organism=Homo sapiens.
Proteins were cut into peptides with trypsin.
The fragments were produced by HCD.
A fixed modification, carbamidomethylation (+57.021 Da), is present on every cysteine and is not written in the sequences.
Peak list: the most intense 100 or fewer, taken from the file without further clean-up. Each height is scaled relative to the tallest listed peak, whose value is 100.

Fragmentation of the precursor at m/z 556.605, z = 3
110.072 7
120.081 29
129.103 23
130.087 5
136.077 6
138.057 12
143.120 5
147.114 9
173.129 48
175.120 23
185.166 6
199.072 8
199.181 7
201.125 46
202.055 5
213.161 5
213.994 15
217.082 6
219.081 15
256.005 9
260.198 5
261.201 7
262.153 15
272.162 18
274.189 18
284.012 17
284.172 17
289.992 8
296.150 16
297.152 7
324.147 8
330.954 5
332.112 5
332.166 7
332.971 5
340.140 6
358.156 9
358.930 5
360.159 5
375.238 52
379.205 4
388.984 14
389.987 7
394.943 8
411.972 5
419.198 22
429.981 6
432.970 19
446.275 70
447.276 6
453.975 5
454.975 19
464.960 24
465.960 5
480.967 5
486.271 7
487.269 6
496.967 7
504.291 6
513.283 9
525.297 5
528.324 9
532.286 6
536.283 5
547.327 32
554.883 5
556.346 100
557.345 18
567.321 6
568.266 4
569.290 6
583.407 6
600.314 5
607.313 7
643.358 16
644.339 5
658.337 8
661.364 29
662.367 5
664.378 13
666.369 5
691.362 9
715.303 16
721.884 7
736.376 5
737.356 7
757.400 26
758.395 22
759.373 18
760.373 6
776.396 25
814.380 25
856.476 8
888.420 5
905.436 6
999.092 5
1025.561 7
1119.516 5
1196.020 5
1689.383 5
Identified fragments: 173.13 [a2], 175.12 [y1], 201.13 [b2], 262.15 [y2], 272.16 [b3], 332.11 [int SED], 332.17 [int LAM(ox)], 375.24 [y3], 419.20 [b4], 446.28 [y4], 447.28 [y4 iso1], 504.29 [a5], 532.29 [b5], 547.33 [y5], 643.36 [y6-H2O], 644.34 [y6-NH3], 661.36 [y6], 662.37 [y6 iso1], 759.37 [y7-NH3], 760.37 [y7-NH3 iso1], 776.40 [y7], 888.42 [y8-NH3], 905.44 [y8]
Possible identities:
1. SLAM(ox)LGSSEDNTALSR: 99%
Modified residues: oxidation on M4; Molecular formula: C66H114N20O28S; Theoretical neutral mass: 1666.7832 Da; Backbone bonds with an ion: 12 of 15; Protein match: Sorting nexin-1 (SNX1, Q13596); Protein positions: 350-365; Taxon: Homo sapiens